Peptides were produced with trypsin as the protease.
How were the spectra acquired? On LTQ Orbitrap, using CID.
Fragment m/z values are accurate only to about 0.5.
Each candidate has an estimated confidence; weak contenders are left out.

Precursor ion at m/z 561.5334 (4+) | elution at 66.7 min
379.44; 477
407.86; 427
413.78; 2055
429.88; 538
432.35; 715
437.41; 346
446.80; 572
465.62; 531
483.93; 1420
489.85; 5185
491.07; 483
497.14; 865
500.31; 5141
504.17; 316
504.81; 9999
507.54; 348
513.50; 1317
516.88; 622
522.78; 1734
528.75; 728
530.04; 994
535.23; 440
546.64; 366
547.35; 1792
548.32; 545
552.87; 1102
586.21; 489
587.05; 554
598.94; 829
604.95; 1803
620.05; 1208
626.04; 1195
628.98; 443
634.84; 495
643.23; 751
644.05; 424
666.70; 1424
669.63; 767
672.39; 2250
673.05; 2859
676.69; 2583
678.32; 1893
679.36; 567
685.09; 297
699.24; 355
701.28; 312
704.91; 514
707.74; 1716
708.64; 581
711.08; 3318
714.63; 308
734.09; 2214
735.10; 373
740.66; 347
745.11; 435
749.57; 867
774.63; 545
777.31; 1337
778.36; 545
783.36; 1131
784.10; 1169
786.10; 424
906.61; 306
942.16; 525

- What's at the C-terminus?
  K, that is, lysine.

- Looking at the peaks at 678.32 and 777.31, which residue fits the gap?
  The spacing of 98.99 matches valine (V), whose residue mass is 99.07.

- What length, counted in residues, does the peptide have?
  It has 19 residues.

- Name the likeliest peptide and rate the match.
  LDIRQESDRHTDVMDAITK
Conf.: almost certain

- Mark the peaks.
  b12 3+ 489.85
y18 3+ 711.08
b11 2+ 676.69
y17 3+ 672.39
b12 2+ 734.09
y6 678.32
y5 547.35
b13 3+ 522.78
y7 777.31
b10 2+ 626.04
b13 2+ 783.36
y9 2+ or y13 3+ 497.14
y4 432.35
y6 M+1 679.36
y7 M+1 778.36
y5 M+1 548.32
y12 2+ 701.28

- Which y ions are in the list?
  y4, y5, y6, y7, y12, y17 and y18.